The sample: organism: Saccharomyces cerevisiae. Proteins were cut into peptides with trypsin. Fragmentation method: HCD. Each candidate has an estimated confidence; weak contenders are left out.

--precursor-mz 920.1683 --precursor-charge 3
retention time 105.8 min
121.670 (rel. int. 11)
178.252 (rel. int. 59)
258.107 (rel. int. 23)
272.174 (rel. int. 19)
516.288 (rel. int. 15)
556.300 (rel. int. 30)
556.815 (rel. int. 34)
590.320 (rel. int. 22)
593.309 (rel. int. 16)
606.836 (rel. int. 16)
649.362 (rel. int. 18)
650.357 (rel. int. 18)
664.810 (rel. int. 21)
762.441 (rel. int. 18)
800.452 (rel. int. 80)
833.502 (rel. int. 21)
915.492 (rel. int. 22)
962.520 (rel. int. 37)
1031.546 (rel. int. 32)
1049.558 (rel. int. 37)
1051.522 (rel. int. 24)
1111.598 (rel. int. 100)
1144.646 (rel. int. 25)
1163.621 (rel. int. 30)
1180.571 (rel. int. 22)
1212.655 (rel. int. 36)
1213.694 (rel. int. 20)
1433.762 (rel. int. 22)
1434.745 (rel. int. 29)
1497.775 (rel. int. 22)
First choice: IALVHDIAESLVGDITPVDPIGKEEK [0.90]
Precursor mass error: +1.1 ppm | Matched intensity: 63% | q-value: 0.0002 | Residues whose order the peaks leave open: I1-D6, L11-V12, G13-D14, P17-V18, P20-I21, G22-K26
Annotated peaks: 590.320 -> y5, 800.452 -> y7, 915.492 -> y8, 1111.598 -> y10, 556.300 -> y10++, 1212.655 -> y11, 606.836 -> y11++, 1497.775 -> y14, 649.362 -> b6, 762.441 -> b7, 833.502 -> b8, 962.520 -> b9, 1049.558 -> b10, 1433.762 -> b14, 1031.546 -> b10-H2O, 516.288 -> b10-H2O++, 1144.646 -> b11-H2O